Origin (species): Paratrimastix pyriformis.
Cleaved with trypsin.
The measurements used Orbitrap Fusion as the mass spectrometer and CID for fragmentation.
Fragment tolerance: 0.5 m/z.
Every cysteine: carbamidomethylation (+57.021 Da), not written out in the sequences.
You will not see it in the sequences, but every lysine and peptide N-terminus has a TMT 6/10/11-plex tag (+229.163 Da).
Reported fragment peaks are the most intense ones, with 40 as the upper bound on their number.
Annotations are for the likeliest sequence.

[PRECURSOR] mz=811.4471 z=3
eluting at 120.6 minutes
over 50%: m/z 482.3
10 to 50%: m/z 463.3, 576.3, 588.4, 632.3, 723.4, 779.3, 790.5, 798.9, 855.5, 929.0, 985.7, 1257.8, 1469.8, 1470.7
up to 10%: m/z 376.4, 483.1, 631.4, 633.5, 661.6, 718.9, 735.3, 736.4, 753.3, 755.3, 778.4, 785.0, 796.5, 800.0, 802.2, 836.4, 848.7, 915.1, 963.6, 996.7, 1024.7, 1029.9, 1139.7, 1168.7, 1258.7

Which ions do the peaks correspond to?
376.4 is y1; 463.3 is y2; 482.3 is b4^2; 576.3 is y3; 588.4 is b6^2; 718.9 is b8^2; 723.4 is y4; 735.3 is y10^2; 798.9 is b9^2; 836.4 is y5; 848.7 is b3; 855.5 is b10^2; 929.0 is b11^2; 963.6 is b4; 985.7 is b12^2; 996.7 is y6; 1257.8 is y8; 1258.7 is y8 13C; 1469.8 is y10; 1470.7 is y10 13C

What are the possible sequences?
- FKNDPDFNCLFISK 0.99

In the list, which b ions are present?
b3, b4, b6, b8, b9, b10, b11 and b12.

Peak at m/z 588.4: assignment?
Ion: b6^2. m/z: 588.4. Corresponds to the first 6 residues (FKNDPD), charge 2+.